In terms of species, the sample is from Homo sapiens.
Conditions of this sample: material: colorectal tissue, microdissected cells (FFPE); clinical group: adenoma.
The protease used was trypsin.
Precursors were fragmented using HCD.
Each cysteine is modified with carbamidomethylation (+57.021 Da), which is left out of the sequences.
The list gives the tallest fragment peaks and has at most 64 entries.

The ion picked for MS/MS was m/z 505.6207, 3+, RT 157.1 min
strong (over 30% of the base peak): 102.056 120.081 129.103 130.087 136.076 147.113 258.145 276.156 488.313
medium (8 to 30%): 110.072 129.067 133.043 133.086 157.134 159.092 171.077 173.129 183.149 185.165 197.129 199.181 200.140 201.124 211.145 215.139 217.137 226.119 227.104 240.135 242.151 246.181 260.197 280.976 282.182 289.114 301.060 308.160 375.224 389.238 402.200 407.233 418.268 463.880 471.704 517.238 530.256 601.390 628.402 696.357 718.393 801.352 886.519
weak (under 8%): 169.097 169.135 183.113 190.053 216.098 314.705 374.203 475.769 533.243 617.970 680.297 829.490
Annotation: 147.113 y1 +K; 276.156 y2 +E; 375.224 y3 +V; 488.313 y4 +I; 601.390 y5 +I; 829.490 y7 +DL; 886.519 y8 +G; 289.114 b3 +SSN; 402.200 b4 +I; 530.256 b5 +Q; 129.103 y1-H2O; 130.087 y1-NH3; 258.145 y2-H2O; 374.203 a4; 102.056 immonium E
Interpretation: SSNIQVGDLIIVEK
Confidence: 0.99
PTMs: none
Formula: C66H115N17O23
Mass error: +3.4 ppm
Intensity explained: 37%
Species: Homo sapiens
Neutral mass: 1513.840 Da
Stretches of unproven order: S1-N3, D8-L9